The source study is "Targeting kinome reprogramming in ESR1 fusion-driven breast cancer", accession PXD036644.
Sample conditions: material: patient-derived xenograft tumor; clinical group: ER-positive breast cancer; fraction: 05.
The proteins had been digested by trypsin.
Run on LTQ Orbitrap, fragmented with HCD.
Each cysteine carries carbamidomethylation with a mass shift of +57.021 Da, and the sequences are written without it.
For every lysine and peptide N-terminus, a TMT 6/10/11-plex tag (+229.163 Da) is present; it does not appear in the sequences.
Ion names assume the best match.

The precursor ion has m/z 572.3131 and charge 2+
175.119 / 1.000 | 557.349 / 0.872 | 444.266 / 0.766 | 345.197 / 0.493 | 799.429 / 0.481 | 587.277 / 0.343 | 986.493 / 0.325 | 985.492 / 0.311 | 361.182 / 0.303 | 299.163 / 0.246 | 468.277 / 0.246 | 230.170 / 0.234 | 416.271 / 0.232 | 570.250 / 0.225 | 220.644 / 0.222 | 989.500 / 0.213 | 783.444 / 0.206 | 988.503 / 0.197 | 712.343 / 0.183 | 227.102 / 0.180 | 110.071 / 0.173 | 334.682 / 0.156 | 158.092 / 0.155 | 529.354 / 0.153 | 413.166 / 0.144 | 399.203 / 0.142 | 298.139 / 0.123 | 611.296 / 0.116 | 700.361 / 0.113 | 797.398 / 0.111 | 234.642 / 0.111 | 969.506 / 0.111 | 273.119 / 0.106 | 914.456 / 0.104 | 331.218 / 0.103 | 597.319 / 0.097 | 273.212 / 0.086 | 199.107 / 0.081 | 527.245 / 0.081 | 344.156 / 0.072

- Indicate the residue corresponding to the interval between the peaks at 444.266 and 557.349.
  The spacing of 113.083 matches leucine or isoleucine (L/I), whose residue mass is 113.084.

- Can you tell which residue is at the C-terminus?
  Arginine, written R.

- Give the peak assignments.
  175.12 y1 +R
361.18 y3 +AD
587.28 y5 +PE
700.36 y6 +I
799.43 y7 +V
345.20 b1 +D
444.27 b2 +V
557.35 b3 +I
783.44 b5 +PE
969.51 b7 +AD
158.09 y1-NH3
273.12 y2-NH3
344.16 y3-NH3
570.25 y5-NH3
416.27 a2
529.35 a3
199.11 PE-CO internal
227.10 PE internal
298.14 PEA internal
413.17 PEAD internal
230.17 intact tag

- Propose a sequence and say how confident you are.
  DVIPEADR
Conf.: high, 99%
Another precursor seems to contribute: THEAEIVEGENHTYCIR (4+), giving b2 468.28, b3 597.32, y4 611.30, y5 712.34, b5 797.40